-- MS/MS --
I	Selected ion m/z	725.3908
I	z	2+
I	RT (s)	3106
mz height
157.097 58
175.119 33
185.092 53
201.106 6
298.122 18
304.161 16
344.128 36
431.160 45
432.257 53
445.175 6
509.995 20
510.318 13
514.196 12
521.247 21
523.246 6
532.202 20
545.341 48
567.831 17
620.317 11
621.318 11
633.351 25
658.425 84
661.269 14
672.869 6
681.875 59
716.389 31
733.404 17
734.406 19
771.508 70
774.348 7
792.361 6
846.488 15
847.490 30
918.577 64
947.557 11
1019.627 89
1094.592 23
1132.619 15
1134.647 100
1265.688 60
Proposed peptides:
#1 SPMDTFLLIKER | very strong
Mods: none; Elemental formula: C65H108N16O19S; Intensity explained: 82%; Cleavages seen: 11 of 11; Taxon: Homo sapiens; Order not shown by the fragments: none
Peaks accounted for:
- 157.10: a2
- 175.12: y1
- 185.09: b2
- 298.12: b3-H2O
- 304.16: y2
- 344.13: internal PMD
- 431.16: b4
- 432.26: y3
- 445.18: internal PMDT
- 510.32: y8^2
- 514.20: b5-H2O
- 545.34: y4
- 567.83: y9^2
- 633.35: y10^2
- 658.43: y5
- 661.27: b6-H2O
- 672.87: y11-H2O^2
- 681.88: y11^2
- 716.39: parent-H2O^2
- 771.51: y6
- 774.35: b7-H2O
- 792.36: b7
- 918.58: y7
- 1019.63: y8
- 1134.65: y9
- 1265.69: y10

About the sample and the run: Source organism: Homo sapiens. The enzyme used for digestion was trypsin. Fragmentation method: HCD.